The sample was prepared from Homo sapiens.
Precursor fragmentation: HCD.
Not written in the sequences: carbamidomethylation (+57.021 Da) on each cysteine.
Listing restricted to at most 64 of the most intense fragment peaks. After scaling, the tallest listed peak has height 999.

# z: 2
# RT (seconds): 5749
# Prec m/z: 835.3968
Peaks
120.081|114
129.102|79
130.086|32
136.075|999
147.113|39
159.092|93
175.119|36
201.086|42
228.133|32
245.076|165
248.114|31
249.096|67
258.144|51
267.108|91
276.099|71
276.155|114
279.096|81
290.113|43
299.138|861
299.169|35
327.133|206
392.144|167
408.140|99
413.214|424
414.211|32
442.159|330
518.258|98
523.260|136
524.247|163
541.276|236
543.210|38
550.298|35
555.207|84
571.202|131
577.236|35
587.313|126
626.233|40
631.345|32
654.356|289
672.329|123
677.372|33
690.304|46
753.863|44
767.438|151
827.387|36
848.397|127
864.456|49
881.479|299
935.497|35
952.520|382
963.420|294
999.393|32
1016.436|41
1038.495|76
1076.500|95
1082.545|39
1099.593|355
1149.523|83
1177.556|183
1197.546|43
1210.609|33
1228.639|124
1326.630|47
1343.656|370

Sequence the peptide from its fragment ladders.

Precursor (2+) at m/z 835.3968: neutral mass 1668.779 Da.

We read the y series from the C-terminus, starting from water plus a proton (19.018):
y1 147.113: +128.095 = K
y2 276.155: +129.042 = E
y3 413.214: +137.059 = H
y4 541.276: +128.062 = Q
y5 654.356: +113.080 = L/I
y6 767.438: +113.082 = L/I
y7 881.479: +114.041 = N
y8 952.520: +71.041 = A
y9 1099.593: +147.073 = F
y10 1228.639: +129.046 = E
y11 1343.656: +115.017 = D
From: last y ion; to: whole peptide (MH+); difference: 326.13 = perhaps Y + Y

For the b series, read from the N-terminus and start from a proton (1.007):
b2 327.133: +326.126 = perhaps Y + Y
b3 442.159: +115.026 = D
b4 571.202: +129.043 = E
b(n) 1016.436: +445.234 = a stretch that the mass alone does not identify

Putting the steps together: [326.126]DEFANLLQHEK. This is not a full sequence. Mass does not tell L from I, so L stands for either.

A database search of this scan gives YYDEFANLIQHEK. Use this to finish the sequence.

Gap 326.126 -> YY (326.127)
The whole peptide comes to 1668.778 Da, against 1668.779 measured.

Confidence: 0.99
Assignments:
imm(F): 120.081
y1-H2O: 129.102
y1-NH3: 130.086
imm(Y): 136.075
y1: 147.113
internal-NL: 228.133
internal-DE: 245.076
internal-HE-H2O: 249.096
y2-H2O: 258.144
internal-HE: 267.108
y2: 276.155
internal-YD: 279.096
a2: 299.138
internal-ANL: 299.169
b2: 327.133
internal-DEF: 392.144
internal-YDE: 408.140
y3: 413.214
b3: 442.159
y4-H2O: 523.260
y4-NH3: 524.247
y4: 541.276
a4: 543.210
y9^2+: 550.298
internal-YDEF: 555.207
b4: 571.202
y5: 654.356
y11^2+: 672.329
y12^2+: 753.863
y6: 767.438
y7-NH3: 864.456
y7: 881.479
y8-NH3: 935.497
y8: 952.520
b8: 1016.436
y9: 1099.593
y10-H2O: 1210.609
y10: 1228.639
y11-NH3: 1326.630
y11: 1343.656